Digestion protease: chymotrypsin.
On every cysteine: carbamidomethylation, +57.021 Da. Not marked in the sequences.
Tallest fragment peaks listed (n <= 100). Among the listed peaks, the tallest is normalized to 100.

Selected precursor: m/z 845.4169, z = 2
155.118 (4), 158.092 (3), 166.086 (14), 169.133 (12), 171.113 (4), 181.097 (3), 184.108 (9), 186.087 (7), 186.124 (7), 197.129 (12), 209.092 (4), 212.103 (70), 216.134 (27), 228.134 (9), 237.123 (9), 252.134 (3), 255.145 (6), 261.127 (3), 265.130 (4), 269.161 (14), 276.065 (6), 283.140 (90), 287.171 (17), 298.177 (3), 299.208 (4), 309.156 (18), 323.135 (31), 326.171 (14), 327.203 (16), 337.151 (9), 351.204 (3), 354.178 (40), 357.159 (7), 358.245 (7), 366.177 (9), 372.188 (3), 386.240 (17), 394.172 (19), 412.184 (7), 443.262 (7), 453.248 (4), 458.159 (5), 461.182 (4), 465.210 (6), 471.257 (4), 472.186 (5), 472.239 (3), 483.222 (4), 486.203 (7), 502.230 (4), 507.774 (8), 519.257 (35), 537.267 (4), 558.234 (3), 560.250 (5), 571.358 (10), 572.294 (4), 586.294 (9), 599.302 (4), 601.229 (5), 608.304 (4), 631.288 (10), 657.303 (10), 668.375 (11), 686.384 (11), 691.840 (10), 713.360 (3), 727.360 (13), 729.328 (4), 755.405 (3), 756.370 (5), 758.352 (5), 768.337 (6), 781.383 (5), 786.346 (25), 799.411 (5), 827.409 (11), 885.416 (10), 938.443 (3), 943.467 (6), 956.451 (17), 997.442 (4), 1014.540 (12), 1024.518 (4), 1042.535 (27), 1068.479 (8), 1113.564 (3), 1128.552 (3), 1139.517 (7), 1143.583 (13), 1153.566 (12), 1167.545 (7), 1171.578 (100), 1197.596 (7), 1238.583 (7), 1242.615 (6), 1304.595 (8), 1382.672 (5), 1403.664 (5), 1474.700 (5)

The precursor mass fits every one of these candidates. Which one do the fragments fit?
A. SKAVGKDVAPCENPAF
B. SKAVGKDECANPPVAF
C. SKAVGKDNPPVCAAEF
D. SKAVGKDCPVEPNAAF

D: SKAVGKDCPVEPNAAF.

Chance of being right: 99%
Fragment ions: 166.086 = y1, 216.134 = b2, 228.134 = internal AVG, 237.123 = y2, 269.161 = b3-H2O, 283.140 = internal PNA, 287.171 = b3, 299.208 = internal KAV, 326.171 = internal PVE, 354.178 = internal PNAA, 357.159 = internal CPV, 358.245 = a4, 386.240 = b4, 412.184 = internal EPNA, 443.262 = b5, 461.182 = internal GKDC, 472.186 = internal DCPV, 472.239 = b9^2, 486.203 = internal CPVE, 502.230 = y5-NH3, 519.257 = y5, 537.267 = internal PVEPN, 571.358 = b6, 586.294 = b11^2, 608.304 = internal PVEPNA, 668.375 = b7-H2O, 686.384 = b7, 691.840 = b13^2, 727.360 = b14^2, 943.467 = b9, 1014.540 = a10, 1024.518 = b10-H2O, 1042.535 = b10, 1143.583 = a11, 1153.566 = b11-H2O, 1171.578 = b11, 1304.595 = y12, 1382.672 = b13, 1403.664 = y13, 1474.700 = y14